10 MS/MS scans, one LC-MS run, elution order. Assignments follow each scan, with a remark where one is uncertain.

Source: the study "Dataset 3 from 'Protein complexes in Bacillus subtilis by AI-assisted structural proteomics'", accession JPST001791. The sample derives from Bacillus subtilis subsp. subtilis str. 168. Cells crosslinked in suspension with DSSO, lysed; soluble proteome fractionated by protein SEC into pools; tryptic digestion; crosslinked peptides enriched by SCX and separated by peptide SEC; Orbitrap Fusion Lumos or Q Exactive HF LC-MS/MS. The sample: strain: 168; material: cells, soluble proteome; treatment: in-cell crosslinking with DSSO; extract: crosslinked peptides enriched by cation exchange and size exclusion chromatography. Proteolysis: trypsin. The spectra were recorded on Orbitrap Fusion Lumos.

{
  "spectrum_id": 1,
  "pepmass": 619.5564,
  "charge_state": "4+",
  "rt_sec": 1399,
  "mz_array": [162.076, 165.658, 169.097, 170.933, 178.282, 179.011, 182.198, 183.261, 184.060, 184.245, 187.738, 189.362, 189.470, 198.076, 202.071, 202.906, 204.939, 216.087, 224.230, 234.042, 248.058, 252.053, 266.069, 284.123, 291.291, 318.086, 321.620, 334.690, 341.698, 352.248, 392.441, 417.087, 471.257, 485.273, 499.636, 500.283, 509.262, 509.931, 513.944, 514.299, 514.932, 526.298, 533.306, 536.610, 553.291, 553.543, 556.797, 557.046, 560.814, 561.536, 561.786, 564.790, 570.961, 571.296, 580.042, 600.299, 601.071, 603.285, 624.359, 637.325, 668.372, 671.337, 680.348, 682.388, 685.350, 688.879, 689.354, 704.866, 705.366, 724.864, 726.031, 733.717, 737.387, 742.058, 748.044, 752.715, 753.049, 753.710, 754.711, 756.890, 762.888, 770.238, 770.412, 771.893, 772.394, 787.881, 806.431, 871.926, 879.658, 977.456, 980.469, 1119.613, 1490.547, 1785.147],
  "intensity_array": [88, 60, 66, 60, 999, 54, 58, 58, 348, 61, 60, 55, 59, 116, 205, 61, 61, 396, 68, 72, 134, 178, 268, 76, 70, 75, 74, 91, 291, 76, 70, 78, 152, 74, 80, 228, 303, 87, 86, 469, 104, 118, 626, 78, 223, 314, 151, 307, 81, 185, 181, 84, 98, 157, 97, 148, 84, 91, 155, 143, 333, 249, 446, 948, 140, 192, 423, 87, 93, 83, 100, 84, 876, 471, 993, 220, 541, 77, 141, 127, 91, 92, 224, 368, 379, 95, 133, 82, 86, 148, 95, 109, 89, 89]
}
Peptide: unidentified
Measured neutral mass: 2474.196 Da

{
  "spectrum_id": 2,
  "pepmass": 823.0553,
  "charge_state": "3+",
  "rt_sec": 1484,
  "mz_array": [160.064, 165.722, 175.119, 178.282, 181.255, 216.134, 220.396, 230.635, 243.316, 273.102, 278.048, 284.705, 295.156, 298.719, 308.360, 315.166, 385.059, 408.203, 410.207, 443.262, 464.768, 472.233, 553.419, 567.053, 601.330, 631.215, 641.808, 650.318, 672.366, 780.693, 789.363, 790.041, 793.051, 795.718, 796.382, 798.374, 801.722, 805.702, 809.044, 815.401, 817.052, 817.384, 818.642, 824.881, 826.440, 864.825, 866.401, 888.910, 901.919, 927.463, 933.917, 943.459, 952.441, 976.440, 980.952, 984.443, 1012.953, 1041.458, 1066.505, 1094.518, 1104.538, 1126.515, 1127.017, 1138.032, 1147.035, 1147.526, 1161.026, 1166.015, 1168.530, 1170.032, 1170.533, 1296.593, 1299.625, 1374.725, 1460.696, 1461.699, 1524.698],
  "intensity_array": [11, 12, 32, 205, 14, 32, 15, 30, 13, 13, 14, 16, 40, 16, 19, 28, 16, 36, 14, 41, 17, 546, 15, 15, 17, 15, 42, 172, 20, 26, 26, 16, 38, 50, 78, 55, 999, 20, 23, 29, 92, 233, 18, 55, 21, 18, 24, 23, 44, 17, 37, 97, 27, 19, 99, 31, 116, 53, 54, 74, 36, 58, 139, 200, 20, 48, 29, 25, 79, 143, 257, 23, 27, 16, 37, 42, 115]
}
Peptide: not identified
Measured neutral mass: 2466.144 Da

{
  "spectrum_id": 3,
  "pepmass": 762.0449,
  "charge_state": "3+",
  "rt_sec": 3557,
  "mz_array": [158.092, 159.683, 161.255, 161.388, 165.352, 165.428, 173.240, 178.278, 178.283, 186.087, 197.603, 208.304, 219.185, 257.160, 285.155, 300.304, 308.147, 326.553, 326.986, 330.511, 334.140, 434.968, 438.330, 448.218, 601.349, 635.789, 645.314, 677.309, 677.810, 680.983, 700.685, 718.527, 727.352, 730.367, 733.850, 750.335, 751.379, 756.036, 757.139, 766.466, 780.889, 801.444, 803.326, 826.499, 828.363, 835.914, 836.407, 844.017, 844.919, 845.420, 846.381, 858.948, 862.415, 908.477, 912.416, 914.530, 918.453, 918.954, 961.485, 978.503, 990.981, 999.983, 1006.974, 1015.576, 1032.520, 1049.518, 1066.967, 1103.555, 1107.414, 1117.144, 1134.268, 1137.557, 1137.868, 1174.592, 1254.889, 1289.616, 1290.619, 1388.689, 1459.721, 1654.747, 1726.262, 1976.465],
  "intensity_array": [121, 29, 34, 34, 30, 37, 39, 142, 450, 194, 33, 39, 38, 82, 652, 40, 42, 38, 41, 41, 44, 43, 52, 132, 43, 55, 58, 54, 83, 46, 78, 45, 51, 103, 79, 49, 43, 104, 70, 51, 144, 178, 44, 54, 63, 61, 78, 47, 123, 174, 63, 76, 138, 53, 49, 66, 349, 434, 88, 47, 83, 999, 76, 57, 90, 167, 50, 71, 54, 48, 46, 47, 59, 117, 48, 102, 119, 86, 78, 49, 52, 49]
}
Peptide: unidentified
Measured neutral mass: 2283.113 Da

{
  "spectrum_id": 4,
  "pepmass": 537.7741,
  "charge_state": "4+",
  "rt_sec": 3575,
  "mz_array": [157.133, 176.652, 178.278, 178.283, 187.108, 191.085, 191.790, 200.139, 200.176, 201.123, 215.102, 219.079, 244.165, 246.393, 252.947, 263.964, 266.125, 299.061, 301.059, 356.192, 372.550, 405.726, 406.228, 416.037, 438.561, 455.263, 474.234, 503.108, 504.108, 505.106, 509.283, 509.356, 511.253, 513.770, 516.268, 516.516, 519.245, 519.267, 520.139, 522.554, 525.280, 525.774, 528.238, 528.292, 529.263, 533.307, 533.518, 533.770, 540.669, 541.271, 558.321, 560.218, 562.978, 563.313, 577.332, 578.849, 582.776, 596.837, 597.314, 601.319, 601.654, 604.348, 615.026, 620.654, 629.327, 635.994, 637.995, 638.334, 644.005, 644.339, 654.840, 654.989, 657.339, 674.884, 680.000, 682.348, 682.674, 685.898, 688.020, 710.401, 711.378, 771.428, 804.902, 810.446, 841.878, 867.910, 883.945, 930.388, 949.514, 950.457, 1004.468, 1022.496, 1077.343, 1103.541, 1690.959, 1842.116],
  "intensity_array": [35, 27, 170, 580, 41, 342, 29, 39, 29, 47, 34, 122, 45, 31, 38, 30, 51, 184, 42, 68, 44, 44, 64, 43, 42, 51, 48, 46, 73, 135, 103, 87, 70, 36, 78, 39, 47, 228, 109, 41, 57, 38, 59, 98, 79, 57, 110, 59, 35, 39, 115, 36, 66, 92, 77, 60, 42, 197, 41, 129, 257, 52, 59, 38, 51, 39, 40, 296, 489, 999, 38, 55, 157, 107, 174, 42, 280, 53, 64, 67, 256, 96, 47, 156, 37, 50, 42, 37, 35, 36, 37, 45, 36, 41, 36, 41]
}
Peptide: SMQDLHVIEDAVVGIHEQK, 0.90
Precursor mass error: -0.4 ppm | Backbone bonds with an ion: 8 of 18 | Protein: Imidazolonepropionase (hutI, P42084) | Residues: 28-46 | Organism: Bacillus subtilis | Measured neutral mass: 2147.067 Da
Matched peaks:
a2 191.085
b2 219.079
y6 2+ 356.192
y7 2+ 405.726
y8 2+ 455.263
y14 3+ 525.280
parent-NH3 4+ 533.518
parent-NH3 4+ iso1 533.770
y4 541.271
y15 3+ 562.978
y15 3+ iso1 563.313
y16 3+ 601.319
y16 3+ iso1 601.654
y17 3+ 644.005
y17 3+ iso1 644.339
y6 711.378
y7 810.446

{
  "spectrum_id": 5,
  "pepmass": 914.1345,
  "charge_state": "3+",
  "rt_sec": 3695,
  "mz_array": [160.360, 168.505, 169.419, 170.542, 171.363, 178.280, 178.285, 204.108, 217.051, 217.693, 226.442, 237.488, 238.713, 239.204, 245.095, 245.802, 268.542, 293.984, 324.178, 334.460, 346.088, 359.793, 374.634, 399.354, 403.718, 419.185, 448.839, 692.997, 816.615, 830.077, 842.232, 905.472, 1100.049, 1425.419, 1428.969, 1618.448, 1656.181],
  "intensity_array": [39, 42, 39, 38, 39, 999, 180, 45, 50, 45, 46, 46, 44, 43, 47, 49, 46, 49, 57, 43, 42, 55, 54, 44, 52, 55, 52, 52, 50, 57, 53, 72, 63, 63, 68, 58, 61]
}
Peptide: none found
Measured neutral mass: 2739.382 Da

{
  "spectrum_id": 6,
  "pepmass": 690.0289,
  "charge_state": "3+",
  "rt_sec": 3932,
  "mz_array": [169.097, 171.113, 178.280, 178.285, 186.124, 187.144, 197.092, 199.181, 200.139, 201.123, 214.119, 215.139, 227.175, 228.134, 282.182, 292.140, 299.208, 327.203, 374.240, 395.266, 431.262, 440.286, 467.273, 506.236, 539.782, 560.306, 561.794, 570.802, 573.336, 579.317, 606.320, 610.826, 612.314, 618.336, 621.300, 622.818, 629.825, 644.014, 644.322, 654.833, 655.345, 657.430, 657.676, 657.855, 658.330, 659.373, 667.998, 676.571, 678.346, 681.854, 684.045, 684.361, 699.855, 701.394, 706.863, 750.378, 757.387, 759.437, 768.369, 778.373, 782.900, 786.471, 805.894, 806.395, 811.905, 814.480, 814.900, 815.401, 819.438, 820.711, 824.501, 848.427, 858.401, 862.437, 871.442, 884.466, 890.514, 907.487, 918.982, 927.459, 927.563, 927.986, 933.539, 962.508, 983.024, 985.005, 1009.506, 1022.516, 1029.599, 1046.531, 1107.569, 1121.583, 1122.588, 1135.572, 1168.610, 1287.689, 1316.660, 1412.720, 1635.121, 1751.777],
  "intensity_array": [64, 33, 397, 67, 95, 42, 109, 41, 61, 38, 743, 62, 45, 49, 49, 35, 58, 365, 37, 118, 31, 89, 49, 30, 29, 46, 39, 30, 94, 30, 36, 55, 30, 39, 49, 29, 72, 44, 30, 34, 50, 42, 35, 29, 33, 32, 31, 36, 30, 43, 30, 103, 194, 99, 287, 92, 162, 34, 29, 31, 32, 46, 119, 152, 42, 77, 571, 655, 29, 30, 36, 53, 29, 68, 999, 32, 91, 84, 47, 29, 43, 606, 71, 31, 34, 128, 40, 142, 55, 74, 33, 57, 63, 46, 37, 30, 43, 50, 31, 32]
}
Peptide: no reliable match
Measured neutral mass: 2067.065 Da

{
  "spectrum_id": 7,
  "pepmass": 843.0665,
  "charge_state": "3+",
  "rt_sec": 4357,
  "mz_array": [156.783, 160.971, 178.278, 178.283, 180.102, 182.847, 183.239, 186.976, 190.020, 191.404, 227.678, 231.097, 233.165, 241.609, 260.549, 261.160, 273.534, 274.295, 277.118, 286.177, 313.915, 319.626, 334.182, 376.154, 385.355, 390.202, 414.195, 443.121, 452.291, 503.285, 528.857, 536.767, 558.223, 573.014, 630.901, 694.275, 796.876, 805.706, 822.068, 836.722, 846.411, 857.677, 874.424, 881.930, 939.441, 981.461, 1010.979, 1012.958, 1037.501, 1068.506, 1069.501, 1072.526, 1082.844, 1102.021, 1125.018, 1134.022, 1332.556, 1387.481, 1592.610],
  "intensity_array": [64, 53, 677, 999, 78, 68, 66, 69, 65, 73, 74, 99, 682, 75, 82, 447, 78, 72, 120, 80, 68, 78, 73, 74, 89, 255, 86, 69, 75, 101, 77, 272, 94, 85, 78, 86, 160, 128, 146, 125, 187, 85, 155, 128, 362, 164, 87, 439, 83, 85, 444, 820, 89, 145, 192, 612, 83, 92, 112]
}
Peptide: unidentified
Measured neutral mass: 2526.178 Da

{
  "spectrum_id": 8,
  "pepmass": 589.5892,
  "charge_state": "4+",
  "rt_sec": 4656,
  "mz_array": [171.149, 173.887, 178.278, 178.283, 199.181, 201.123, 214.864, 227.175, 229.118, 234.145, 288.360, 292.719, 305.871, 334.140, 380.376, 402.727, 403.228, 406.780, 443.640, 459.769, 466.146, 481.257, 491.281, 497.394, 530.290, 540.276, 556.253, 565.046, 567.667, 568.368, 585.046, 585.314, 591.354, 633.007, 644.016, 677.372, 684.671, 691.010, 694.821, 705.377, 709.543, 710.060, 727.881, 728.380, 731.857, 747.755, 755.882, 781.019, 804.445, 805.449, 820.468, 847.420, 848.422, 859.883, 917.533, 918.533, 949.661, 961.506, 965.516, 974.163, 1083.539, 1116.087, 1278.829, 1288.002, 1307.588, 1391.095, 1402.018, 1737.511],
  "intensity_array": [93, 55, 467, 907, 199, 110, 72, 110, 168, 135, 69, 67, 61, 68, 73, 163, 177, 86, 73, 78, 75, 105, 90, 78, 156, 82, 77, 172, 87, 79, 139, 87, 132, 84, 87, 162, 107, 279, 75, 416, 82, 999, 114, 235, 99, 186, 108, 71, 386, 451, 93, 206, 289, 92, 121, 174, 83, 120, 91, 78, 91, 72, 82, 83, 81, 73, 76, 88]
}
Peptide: unassigned
Measured neutral mass: 2354.328 Da

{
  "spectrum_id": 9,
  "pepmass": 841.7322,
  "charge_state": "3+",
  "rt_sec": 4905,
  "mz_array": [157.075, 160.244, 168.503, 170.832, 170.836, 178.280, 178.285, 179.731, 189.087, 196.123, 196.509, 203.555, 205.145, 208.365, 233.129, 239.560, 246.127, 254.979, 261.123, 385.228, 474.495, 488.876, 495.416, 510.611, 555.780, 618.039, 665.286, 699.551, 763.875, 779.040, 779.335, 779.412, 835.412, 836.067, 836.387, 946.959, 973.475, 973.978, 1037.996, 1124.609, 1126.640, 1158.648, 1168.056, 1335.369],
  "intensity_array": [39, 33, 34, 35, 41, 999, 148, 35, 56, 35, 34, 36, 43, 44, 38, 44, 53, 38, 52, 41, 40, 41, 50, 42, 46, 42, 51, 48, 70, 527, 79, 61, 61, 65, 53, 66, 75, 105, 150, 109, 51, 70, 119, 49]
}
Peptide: TSPYEFYQFWINTDDRDVVK, 0.60
Measured neutral mass: 2522.175 Da
Matched peaks:
b2 189.087
y18 3+ 779.040
parent-NH3 3+ 836.067
y15 2+ 973.475
y15 2+ iso1 973.978
y16 2+ 1037.996
y18 2+ 1168.056

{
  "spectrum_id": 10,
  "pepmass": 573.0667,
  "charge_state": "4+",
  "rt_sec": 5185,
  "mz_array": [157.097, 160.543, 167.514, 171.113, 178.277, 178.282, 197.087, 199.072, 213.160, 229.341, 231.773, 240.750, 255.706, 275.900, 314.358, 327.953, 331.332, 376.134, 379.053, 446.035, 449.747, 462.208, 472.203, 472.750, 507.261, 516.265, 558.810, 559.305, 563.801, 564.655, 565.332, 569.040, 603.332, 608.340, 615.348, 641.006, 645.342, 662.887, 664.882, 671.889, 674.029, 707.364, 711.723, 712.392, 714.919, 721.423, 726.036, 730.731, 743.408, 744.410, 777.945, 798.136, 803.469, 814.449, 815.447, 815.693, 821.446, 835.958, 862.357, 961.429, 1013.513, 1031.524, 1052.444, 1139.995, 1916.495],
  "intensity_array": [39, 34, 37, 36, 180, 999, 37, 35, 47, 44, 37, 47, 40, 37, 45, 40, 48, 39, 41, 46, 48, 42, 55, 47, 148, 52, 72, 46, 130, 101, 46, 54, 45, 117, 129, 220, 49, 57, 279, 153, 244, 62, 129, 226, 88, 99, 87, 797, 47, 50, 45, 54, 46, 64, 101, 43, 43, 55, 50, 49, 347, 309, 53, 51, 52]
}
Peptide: unassigned
Measured neutral mass: 2288.238 Da